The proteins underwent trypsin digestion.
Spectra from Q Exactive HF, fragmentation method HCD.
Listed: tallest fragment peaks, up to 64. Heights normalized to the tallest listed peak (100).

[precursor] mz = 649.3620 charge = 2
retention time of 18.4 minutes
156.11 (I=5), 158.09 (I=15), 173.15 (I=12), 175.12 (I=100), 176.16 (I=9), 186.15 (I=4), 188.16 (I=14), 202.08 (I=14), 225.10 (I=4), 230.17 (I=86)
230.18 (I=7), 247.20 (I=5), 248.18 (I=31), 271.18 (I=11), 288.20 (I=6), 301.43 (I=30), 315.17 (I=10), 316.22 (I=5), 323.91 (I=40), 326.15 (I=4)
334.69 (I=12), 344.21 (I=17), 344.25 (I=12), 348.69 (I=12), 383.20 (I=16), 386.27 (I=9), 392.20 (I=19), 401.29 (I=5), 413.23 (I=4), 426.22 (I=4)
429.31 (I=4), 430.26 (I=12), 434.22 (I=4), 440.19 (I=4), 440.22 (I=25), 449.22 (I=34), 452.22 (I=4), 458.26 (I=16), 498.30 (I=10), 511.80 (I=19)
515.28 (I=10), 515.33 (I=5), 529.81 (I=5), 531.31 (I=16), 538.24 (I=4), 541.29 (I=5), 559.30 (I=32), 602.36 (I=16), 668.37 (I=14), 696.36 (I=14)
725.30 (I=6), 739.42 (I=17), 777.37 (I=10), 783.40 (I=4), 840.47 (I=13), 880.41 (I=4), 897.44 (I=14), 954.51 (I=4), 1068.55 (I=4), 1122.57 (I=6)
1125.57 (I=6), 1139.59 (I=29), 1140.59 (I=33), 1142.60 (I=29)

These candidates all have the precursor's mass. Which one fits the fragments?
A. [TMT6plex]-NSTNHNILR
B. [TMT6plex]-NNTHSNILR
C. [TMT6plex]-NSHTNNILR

Answer: B
Matched b and y ions: 10 for A, 17 for B and 10 for C.

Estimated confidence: confident
Peak labels: [(158.09, "y_1-NH3+"), (175.12, "y_1+"), (202.08, "int SN"), (225.10, "int HS"), (230.17, "intact tag"), (271.18, "y_2-NH3+"), (288.20, "y_2+"), (315.17, "int SNI"), (316.22, "a_1+"), (326.15, "int THS"), (344.21, "b_1+"), (348.69, "b_4++"), (383.20, "b_5-H2O++"), (392.20, "b_5++"), (401.29, "y_3+"), (430.26, "a_2+"), (440.19, "int NTHS"), (440.22, "b_6-H2O++"), (449.22, "b_6++"), (452.22, "int HSNI"), (458.26, "b_2+"), (498.30, "y_4-NH3+"), (515.33, "y_4+"), (531.31, "a_3+"), (541.29, "b_3-H2O+"), (559.30, "b_3+"), (602.36, "y_5+"), (668.37, "a_4+"), (696.36, "b_4+"), (739.42, "y_6+"), (783.40, "b_5+"), (840.47, "y_7+"), (880.41, "b_6-NH3+"), (897.44, "b_6+"), (954.51, "y_8+")]